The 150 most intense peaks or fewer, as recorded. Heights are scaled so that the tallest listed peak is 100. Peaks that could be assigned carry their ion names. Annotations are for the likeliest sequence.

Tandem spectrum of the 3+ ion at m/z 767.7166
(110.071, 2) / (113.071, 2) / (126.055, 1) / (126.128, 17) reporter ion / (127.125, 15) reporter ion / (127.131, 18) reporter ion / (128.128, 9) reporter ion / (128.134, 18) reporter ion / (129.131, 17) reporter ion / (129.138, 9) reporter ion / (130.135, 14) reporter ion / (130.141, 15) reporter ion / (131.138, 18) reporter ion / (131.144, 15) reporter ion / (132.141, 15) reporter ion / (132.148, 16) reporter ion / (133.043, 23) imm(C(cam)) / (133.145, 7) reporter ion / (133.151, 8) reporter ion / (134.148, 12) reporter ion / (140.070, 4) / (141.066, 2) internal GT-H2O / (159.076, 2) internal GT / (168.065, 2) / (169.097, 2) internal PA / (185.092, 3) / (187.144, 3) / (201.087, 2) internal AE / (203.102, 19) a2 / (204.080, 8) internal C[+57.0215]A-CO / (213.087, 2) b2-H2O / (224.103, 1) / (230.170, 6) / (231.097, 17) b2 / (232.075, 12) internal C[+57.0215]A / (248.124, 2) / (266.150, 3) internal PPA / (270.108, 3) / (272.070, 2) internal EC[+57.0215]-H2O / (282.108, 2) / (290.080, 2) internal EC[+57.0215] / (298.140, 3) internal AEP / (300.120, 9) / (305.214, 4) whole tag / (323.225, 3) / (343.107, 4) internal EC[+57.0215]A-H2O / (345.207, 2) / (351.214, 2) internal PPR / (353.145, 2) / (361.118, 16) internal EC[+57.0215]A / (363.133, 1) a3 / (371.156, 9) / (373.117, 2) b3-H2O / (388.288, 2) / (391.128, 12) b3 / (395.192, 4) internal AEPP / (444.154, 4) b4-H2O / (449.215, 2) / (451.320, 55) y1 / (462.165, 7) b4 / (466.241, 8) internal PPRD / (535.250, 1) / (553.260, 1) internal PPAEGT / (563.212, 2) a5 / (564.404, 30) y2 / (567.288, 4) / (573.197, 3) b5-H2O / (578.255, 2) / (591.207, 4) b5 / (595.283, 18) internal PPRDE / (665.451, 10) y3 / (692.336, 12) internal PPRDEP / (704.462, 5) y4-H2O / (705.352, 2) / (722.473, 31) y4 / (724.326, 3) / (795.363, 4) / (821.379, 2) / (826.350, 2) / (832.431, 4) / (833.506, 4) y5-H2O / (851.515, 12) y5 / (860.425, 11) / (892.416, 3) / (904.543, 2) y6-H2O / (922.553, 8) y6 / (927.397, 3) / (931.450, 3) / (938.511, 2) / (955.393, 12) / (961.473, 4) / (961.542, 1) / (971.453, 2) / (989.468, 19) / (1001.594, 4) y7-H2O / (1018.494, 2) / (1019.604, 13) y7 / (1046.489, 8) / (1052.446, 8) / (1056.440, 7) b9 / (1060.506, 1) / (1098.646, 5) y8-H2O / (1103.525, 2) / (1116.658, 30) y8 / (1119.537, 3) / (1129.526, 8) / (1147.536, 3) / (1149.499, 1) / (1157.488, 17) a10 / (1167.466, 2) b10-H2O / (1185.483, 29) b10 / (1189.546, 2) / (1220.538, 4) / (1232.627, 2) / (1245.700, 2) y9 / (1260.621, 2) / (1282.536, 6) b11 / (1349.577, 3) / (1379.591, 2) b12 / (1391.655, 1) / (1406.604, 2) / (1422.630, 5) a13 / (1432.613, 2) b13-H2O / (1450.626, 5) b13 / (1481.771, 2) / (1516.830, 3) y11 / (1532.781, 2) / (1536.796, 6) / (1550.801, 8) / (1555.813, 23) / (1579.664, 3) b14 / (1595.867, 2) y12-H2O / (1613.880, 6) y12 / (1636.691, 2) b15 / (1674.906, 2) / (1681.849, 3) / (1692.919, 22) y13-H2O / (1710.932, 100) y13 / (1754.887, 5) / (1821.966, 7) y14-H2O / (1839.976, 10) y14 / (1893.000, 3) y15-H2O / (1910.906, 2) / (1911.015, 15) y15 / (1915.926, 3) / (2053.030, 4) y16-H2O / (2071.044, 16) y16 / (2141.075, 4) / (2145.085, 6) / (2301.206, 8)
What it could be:
1) TEC[+57.0215]AEPPRDEPPAEGTLK[+304.2071], probability 99%
Mods: carbamidomethylation on C3 and a TMTpro tag on K18 | Elemental formula: C91[13C]7H158N24[15N]2O35S | Share of listed intensity explained: 77% | Bonds covered: 15 of 17 | From protein: Serine/threonine-protein phosphatase 5 (Ppp5c, P53042) | Protein positions: 9-26 | Protein's organism: Rattus norvegicus | Precursor neutral mass: 2300.128 Da | Residues the ladder does not order: T1-E2, R8-D9

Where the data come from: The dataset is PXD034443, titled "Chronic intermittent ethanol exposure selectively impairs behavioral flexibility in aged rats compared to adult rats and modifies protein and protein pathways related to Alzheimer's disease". Sample: Rattus norvegicus. Conditions of this sample: material: hippocampus; time: young adult (8 weeks old at start); tmt mix: ethanol gavage and water gavage rats; fraction: 24. For digestion, trypsin was used. Tandem mass spectra were obtained on Q Exactive HF.